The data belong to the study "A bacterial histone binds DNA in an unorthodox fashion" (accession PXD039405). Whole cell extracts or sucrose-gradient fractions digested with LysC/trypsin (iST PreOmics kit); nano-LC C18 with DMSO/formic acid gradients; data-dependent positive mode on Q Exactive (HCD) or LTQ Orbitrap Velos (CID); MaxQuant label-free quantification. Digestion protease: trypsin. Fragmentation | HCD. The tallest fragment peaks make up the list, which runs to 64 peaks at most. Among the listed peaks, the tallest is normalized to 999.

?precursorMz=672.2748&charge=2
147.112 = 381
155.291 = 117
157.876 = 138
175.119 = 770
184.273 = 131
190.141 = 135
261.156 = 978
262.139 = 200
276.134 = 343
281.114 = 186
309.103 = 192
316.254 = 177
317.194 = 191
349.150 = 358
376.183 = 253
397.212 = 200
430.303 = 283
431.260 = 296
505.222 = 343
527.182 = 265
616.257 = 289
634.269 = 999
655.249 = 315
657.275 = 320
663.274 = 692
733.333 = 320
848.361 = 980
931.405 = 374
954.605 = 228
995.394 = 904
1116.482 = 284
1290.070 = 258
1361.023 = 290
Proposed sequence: YGQM(+15.99)DVEENDK
Confidence in the match: secure, 99%
Alternative assignments: none
PTMs: oxidation on M4 | Precursor mass error: +0.2 ppm | Backbone bonds with an ion: 8 of 10 | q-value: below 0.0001 | Source protein: Inosine-5'-monophosphate dehydrogenase (guaB, Q6MLD1) | Species: Bdellovibrio bacteriovorus | Precursor neutral mass: 1342.535 Da | Stretches of unproven order: Y1-Q3
Ion assignments:
- 634.269: y(5)
- 848.361: y(7)
- 995.394: y(8)
- 663.274: parent-H2O^2
- 147.112: y(1)
- 349.150: b(3)
- 505.222: y(4)
- 733.333: y(6)
- 616.257: y(5)-H2O
- 1116.482: y(10)-CH4SO
- 376.183: y(3)
- 262.139: y(2)